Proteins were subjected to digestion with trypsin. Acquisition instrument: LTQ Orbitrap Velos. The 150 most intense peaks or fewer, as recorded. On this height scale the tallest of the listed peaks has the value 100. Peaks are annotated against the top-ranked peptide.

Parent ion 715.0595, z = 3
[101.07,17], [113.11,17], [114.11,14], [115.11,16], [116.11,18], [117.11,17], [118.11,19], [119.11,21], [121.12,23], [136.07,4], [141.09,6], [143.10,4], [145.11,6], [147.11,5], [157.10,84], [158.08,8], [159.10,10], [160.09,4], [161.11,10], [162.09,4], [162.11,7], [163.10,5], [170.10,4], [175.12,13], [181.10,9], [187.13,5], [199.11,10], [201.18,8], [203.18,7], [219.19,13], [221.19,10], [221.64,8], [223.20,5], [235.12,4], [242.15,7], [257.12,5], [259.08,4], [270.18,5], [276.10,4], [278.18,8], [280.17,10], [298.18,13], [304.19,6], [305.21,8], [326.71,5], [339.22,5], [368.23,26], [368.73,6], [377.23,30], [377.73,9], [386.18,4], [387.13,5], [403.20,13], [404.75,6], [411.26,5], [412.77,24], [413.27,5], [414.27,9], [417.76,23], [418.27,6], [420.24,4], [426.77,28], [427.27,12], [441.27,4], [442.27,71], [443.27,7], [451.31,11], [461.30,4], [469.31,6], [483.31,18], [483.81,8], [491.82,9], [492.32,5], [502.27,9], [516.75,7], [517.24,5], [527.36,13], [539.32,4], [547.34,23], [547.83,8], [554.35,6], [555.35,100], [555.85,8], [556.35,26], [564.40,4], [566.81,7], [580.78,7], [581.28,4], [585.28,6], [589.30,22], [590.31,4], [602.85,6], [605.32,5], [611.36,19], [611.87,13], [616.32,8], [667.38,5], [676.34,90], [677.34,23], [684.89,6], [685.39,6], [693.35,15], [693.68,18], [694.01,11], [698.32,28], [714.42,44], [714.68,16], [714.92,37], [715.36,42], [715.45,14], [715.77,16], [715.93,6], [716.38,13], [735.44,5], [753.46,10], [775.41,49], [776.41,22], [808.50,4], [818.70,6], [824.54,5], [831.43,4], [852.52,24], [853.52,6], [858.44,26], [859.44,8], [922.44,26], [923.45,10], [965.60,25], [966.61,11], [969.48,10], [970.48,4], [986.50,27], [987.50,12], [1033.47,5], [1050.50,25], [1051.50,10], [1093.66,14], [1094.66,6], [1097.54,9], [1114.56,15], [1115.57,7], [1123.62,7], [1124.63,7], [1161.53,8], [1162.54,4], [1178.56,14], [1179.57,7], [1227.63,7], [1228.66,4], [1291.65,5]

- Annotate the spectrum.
  101.07 -> Imm-Q; 113.11 -> tag reporter; 114.11 -> tag reporter; 115.11 -> tag reporter; 116.11 -> tag reporter; 117.11 -> tag reporter; 118.11 -> tag reporter; 119.11 -> tag reporter; 121.12 -> tag reporter; 175.12 -> y1; 181.10 -> internal PT-H2O; 199.11 -> internal PT; 221.64 -> b1++; 242.15 -> internal LQ; 257.12 -> internal QQ; 276.10 -> internal QM[Oxidation]; 278.18 -> b2++; 280.17 -> internal PTV-H2O; 298.18 -> internal PTV; 326.71 -> b3++; 368.23 -> b4-H2O++; 368.73 -> b4-H2O++ 13C; 377.23 -> b4++; 377.73 -> b4++ 13C; 386.18 -> y3-NH3; 403.20 -> y3; 411.26 -> internal IPTV; 414.27 -> a1; 417.76 -> b5-H2O++; 418.27 -> b5-H2O++ 13C; 426.77 -> b5++; 427.27 -> b5++ 13C; 442.27 -> b1; 443.27 -> b1 13C; 483.31 -> b6++; 483.81 -> b6++ 13C; 502.27 -> y4; 516.75 -> y9-H2O++; 517.24 -> y9-NH3++; 527.36 -> a2; 539.32 -> internal PTVLQ; 547.34 -> b7++; 547.83 -> b7++ 13C; 555.35 -> b2; 556.35 -> b2 13C; 580.78 -> y10-H2O++; 581.28 -> y10-H2O++ 13C; 589.30 -> y5; 590.31 -> y5 13C; 602.85 -> b8-NH3++; 611.36 -> b8++; 611.87 -> b8++ 13C; 667.38 -> internal PTVLQQ; 676.34 -> y6; 677.34 -> y6 13C; 684.89 -> b9++; 685.39 -> b9++ 13C; 735.44 -> b4-H2O; 753.46 -> b4; 775.41 -> y7; 776.41 -> y7 13C; 852.52 -> b5; 853.52 -> b5 13C; 858.44 -> y8-CH4SO; 859.44 -> y8-CH4SO 13C; 922.44 -> y8; 923.45 -> y8 13C; 965.60 -> b6; 966.61 -> b6 13C; 986.50 -> y9-CH4SO; 987.50 -> y9-CH4SO 13C; 1033.47 -> y9-NH3; 1050.50 -> y9; 1051.50 -> y9 13C; 1093.66 -> b7; 1094.66 -> b7 13C; 1114.56 -> y10-CH4SO; 1115.57 -> y10-CH4SO 13C; 1161.53 -> y10-NH3; 1162.54 -> y10-NH3 13C; 1178.56 -> y10; 1179.57 -> y10 13C; 1227.63 -> y11-CH4SO; 1291.65 -> y11

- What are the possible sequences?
  1. [iTRAQ8plex]-HIPTVLQQM[Oxidation]VSSVNNR 0.99

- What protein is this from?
  Enhancer of mRNA-decapping protein 4 C-terminal domain-containing protein (PTTT1_LOCUS45005, A0A8J9SUW7), residues 933 to 948.